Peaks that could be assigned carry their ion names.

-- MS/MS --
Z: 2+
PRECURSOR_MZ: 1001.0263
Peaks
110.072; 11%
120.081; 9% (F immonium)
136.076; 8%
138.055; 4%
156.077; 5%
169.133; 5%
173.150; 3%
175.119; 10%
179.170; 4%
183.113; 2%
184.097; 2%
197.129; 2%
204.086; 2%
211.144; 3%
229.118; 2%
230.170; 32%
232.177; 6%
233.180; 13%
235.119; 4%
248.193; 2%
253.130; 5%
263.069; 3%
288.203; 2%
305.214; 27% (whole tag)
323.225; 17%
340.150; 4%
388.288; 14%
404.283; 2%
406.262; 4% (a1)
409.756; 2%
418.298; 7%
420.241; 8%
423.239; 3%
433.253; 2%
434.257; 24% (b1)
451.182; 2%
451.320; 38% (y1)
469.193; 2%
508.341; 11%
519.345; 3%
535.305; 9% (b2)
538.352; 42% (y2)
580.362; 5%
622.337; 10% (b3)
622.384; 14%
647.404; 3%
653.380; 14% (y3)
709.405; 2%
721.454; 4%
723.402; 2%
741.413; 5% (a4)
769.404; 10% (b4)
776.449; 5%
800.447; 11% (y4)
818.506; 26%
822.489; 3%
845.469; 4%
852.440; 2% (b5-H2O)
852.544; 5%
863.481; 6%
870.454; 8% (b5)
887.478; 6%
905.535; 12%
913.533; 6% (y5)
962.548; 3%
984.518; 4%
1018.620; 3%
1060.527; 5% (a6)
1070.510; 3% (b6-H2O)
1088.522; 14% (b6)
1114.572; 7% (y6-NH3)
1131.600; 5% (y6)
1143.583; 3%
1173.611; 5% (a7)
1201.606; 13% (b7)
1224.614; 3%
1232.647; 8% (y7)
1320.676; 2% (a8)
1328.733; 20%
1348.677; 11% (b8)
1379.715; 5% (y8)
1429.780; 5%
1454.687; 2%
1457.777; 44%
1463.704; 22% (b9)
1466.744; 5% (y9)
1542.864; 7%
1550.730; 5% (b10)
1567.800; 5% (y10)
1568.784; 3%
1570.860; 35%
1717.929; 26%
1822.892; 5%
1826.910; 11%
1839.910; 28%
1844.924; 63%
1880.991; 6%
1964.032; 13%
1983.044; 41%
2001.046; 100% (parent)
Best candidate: [TMTpro]-ETSFTW[Dioxidation]LFDSK[TMTpro]
P(correct): 0.90
Modifications: a TMTpro tag on the N-terminus, dioxidation on W6 and a TMTpro tag on K11; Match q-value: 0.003; Protein match: Myomesin-3 (MYOM3, A0A9F2N3M7); Position in protein: 1131-1141; Protein's organism: Python bivittatus; Order taken from the database: none

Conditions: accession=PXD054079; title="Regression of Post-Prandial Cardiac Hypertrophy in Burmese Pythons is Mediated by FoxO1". Derived from Python bivittatus. Proteins were proteolysed with trypsin. MS used: Q Exactive HF-X. Note that fragments of known charge are reported as if singly charged.